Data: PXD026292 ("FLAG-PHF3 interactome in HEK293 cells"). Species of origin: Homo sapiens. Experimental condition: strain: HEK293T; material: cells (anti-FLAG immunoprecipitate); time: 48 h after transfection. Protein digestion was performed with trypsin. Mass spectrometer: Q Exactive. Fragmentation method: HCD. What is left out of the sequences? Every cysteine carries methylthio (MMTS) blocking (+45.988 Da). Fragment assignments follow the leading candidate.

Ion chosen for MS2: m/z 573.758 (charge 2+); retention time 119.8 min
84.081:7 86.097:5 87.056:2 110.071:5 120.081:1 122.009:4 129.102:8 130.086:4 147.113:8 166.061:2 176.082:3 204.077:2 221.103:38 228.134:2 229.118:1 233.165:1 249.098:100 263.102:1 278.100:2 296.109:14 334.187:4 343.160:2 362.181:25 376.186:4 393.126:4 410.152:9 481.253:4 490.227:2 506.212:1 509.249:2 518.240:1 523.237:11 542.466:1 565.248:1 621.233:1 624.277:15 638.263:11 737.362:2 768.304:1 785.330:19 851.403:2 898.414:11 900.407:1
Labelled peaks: 84.081 is K-NH3 immonium | 86.097 is L/I immonium | 87.056 is N immonium | 110.071 is H immonium | 120.081 is F immonium | 129.102 is y1-H2O | 130.086 is y1-NH3 | 147.113 is y1 | 221.103 is a2 | 228.134 is internal LN | 229.118 is internal DL | 249.098 is b2 | 263.102 is internal FD | 278.100 is y2-H2O | 296.109 is y2 | 334.187 is a3 | 343.160 is internal DLN | 362.181 is b3 | 376.186 is internal LFD | 393.126 is y3-NH3 | 410.152 is y3 | 481.253 is a4 | 490.227 is internal FDLN | 506.212 is y4-NH3 | 509.249 is b4 | 518.240 is y8++ | 523.237 is y4 | 565.248 is p-NH3++ | 621.233 is y5-NH3 | 624.277 is b5 | 638.263 is y5 | 737.362 is b6 | 768.304 is y6-NH3 | 785.330 is y6 | 851.403 is b7 | 898.414 is y7
Suggested sequence: [Gln->pyro-Glu]-QHLFDLNCK
Probability: 99%
Modifications: cyclisation to pyroglutamate on the N-terminus
Explained intensity: 96%
Backbone bonds with an ion: 8 of 8
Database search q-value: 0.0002
Protein match: PHD finger protein 3 (PHF3, Q92576)
Location: 1111-1119
Protein's organism: Homo sapiens
Neutral mass: 1145.501 Da
Order taken from the database: none